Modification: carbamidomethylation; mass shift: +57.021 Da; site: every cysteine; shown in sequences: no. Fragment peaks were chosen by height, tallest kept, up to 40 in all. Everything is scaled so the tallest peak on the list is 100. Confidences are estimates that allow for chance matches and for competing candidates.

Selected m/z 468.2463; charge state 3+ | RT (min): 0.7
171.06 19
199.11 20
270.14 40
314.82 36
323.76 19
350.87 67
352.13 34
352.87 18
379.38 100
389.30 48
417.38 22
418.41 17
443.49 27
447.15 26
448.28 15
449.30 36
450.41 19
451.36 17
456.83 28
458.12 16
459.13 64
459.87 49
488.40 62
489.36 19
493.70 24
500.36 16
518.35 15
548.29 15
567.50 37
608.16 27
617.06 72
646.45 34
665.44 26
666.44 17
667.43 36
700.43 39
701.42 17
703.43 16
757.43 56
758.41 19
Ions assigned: 700.43 = y7; 350.87 = y7²⁺; 757.43 = y8 +G; 379.38 = y8²⁺; 443.49 = y9²⁺ +Q; 567.50 = y11²⁺ +FT; 617.06 = y12²⁺ +V; 171.06 = b2 +VA; 270.14 = b3 +V; 417.38 = b4 +F; 518.35 = b5 +T; 646.45 = b6 +Q; 703.43 = b7 +G; 352.13 = b7²⁺; 458.12 = b9²⁺ +PN; 500.36 = b5-H2O; 493.70 = y10²⁺ or b10²⁺; 701.42 = y7 isotope; 758.41 = y8 isotope
Top candidate: VAVFTQGPNAEAAK, 0.99
Chemical formula: C62H99N17O20
Theoretical neutral mass: 1401.7252 Da
Neutral mass: 1401.717 Da
Order not shown by the fragments: V1-A2, P8-N9, A10-K14

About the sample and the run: The enzyme used for digestion was trypsin. For these measurements the instrument was LTQ Orbitrap Velos. Fragment masses are of low resolution, good to about 0.5 m/z.